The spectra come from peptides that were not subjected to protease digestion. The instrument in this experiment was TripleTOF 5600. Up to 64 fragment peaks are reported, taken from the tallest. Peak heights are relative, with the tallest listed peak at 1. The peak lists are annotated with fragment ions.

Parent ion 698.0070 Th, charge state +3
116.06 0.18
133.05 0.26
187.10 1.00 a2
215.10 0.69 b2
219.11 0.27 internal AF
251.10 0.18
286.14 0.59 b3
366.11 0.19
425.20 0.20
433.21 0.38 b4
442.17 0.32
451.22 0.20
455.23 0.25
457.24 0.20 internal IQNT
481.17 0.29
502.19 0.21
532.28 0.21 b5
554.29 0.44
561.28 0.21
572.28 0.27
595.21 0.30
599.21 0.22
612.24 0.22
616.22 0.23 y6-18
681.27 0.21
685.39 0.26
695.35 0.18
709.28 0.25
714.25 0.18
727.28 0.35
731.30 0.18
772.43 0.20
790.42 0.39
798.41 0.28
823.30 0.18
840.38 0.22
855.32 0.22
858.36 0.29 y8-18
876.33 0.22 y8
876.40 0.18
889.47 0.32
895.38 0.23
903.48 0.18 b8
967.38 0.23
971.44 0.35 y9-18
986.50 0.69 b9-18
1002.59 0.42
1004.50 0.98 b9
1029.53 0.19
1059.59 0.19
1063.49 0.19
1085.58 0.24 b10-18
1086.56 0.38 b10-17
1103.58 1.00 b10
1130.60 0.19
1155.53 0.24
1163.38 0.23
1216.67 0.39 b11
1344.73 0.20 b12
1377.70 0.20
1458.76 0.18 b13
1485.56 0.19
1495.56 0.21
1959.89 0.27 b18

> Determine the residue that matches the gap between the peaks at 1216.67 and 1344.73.
Gap: 128.06 | Match: glutamine (Q) | Residue mass: 128.06

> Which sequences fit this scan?
#1 DVAFVKDQTVIQNTDGNNN (confident)

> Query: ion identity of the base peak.
The signal at m/z 187.10 corresponds to a2, namely the first 2 residues (DV), charge 1+, minus CO.

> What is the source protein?
Serotransferrin (TF, Q29443, Bos taurus), residues 555 to 573.

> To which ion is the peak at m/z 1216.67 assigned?
The m/z 1216.67 peak is b11, meaning the first 11 residues (DVAFVKDQTVI), charge 1+.

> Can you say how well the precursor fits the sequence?
Theory gives m/z 698.0029; the error is then +5.9 ppm.